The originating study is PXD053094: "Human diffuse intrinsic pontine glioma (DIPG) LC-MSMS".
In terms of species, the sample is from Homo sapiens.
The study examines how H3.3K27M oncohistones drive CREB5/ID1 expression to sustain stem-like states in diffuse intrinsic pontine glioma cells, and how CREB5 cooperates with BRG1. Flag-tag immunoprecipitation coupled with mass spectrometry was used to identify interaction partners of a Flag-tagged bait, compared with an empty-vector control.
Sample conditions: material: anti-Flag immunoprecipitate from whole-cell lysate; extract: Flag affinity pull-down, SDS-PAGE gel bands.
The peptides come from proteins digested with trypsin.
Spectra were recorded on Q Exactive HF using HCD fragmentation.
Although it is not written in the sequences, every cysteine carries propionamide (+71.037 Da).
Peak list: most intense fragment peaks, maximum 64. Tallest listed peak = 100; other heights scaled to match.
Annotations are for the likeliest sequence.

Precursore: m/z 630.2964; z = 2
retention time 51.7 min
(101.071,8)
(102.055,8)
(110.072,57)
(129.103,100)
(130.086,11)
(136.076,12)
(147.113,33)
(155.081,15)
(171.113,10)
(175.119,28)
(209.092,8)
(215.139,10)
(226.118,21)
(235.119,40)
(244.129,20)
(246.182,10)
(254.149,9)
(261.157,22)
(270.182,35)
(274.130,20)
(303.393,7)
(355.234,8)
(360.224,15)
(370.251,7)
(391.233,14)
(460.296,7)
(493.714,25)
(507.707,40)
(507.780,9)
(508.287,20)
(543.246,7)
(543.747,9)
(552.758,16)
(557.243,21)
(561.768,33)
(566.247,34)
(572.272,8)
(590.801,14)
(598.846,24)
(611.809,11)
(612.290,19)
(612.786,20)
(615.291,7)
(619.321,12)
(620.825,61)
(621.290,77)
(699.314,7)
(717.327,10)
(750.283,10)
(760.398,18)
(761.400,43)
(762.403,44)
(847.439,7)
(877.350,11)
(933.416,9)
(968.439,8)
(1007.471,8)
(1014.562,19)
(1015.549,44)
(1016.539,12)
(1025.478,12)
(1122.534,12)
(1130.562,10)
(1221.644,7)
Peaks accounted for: 129.103 = y1-H2O | 621.290 = precursor-H2O²⁺ | 110.072 = immonium H | 235.119 = b2 | 507.707 = b9²⁺ | 147.113 = y1 | 561.768 = y10²⁺ | 557.243 = b10²⁺ | 274.130 = b3-H2O | 552.758 = y10-H2O²⁺ | 1122.534 = y10 | 1025.478 = y9 | 130.086 = y1-NH3 | 877.350 = b8 | 246.182 = y2 | 717.327 = y6-NH3 | 968.439 = y8 | 1007.471 = y9-H2O
What it could be:
1. HPGSFDVVHVK with a calcium ion in place of two protons (+37.947 Da) (unlocalised)	fairly confident, 90%
Neutral mass: 1258.578 Da